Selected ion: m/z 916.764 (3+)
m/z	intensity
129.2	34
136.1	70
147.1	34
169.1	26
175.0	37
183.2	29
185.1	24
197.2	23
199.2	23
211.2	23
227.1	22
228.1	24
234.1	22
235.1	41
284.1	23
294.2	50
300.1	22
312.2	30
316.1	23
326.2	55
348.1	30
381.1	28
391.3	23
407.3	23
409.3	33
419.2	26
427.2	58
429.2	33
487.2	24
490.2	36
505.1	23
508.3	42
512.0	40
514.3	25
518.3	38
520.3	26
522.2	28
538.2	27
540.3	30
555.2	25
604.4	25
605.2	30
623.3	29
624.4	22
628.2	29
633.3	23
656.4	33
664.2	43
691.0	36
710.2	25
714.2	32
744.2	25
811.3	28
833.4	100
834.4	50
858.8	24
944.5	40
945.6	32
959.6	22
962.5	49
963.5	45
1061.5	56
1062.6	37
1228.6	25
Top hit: VPLAHPEDM(ox)DSSDNYVEPLDTIFK
Confidence in the match: near certain
Also possible: none in contention
Modified residues: oxidation on M9
Explained intensity: 31%
From protein: Rho GTPase-activating protein 5 (Arhgap5, P97393)
Protein's organism: Mus musculus
Observed mass: 2747.270 Da
Residues whose order the peaks leave open: V1-P2, L3-H5, P6-Y15, P18-L19
Matched peaks: {"immonium Y": 136.1, "y1": 147.1, "a2": 169.1, "b2": 197.2, "y2": 294.2, "y5++": 312.2, "y3": 407.3, "y4": 508.3, "b5": 518.3, "y5": 623.3, "y7": 833.4, "y7 13C": 834.4, "y8": 962.5, "y9": 1061.5, "y9 13C": 1062.6}

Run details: Sampled organism(s): Mus musculus. Conditions of this sample: material: endothelial cells. MS instrument: Orbitrap Fusion Lumos. The fragment scans are low resolution (about ±0.5 m/z).